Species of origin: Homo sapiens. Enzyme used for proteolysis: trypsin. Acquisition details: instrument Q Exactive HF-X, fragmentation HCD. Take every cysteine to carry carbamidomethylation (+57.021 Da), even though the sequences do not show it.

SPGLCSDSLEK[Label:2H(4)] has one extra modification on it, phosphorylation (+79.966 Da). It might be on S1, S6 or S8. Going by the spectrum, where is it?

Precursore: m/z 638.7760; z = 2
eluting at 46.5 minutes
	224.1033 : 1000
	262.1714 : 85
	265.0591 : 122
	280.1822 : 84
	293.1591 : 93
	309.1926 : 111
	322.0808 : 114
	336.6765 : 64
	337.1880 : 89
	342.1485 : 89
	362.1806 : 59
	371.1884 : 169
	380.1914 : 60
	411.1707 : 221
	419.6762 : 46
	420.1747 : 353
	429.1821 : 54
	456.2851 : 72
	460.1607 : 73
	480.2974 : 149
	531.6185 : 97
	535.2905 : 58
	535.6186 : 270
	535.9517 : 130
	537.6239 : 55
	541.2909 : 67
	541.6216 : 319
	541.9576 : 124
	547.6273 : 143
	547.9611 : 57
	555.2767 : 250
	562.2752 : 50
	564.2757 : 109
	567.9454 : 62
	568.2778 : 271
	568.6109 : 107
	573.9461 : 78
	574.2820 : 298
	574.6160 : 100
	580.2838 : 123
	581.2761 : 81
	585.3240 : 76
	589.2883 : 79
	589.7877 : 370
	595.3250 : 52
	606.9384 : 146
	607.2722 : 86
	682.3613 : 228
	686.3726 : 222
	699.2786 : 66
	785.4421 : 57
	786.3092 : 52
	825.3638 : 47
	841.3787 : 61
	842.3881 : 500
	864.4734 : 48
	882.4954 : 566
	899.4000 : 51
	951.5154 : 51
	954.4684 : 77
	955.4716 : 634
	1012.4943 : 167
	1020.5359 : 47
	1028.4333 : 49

The modified residue is S1: S[Phospho]PGLCSDSLEK[Label:2H(4)]. S1, not S6, is consistent with y10(2+) at 555.2767, y7 at 842.3881 and y8 at 955.4716. For y10(2+) at 555.2767, y7 at 842.3881 and y8 at 955.4716, S1 gives a match and placement on S8 gives none.

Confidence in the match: 0.99
Fragment annotation: y2 at 280.1822, y4 at 480.2974, y5 at 595.3250, y6 at 682.3613, y7 at 842.3881, y8 at 955.4716, y9 at 1012.4943, y10(2+) at 555.2767, b2 at 265.0591, b3 at 322.0808, y2-18 at 262.1714, y7-17 at 825.3638, b3-98 at 224.1033, b4-98 at 337.1880, b7-98 at 699.2786, b8-98 at 786.3092, b9-98 at 899.4000, b10-98 at 1028.4333, precursor-98(2+) at 589.7877